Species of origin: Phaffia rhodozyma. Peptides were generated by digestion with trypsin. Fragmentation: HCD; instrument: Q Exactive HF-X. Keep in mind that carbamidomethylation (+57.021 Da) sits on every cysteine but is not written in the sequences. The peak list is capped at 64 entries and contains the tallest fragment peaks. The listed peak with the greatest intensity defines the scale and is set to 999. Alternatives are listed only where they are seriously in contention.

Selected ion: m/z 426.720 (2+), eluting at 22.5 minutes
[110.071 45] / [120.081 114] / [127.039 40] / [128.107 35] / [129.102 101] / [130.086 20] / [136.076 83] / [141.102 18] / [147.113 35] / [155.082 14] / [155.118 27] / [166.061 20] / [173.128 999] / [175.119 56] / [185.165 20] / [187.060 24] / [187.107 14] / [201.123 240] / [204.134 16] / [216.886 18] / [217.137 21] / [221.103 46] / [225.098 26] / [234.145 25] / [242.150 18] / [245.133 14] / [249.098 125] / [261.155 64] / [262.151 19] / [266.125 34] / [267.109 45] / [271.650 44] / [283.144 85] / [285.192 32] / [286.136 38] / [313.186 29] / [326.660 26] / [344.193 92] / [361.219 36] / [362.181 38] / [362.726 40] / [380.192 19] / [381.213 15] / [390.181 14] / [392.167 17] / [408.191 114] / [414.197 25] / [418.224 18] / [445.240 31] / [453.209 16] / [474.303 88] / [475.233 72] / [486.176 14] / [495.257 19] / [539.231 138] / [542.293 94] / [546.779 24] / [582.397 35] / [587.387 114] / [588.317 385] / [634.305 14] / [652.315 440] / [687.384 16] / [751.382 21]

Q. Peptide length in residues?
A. Residue count: 8.

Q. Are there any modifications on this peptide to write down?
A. Yes, it has oxidation on M5.

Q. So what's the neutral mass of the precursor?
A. It is 851.425 Da, since (m/z − 1.00728) × 2 gives that value.

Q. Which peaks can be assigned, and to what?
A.
y1 +K 147.113
y2 +G 204.134
y3 +G 261.155
y4 +M(+15.99) 408.191
y5 +M 539.231
y6 +L 652.315
y6²⁺ 326.660
y7 +V 751.382
b2 +TV 201.123
y1-H2O 129.102
y1-NH3 130.086
y2-NH3 187.107
y4-CH4SO 344.193
y4-H2O 390.181
y5-CH4SO 475.233
y6-CH4SO 588.317
y7-CH4SO 687.384
a2 173.128
int. LM-CO 217.137
int. LM 245.133
int. LMM(+15.99) 392.167

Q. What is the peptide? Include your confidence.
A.
1. TVLMM(+15.99)GGK (confidence 98%)
Another precursor seems to contribute: EHLLVSR (2+, m/z 427.25): y1 175.119, y2 262.151, b2 267.109, y3 361.219, b3 380.192, y4 474.303, y5 587.387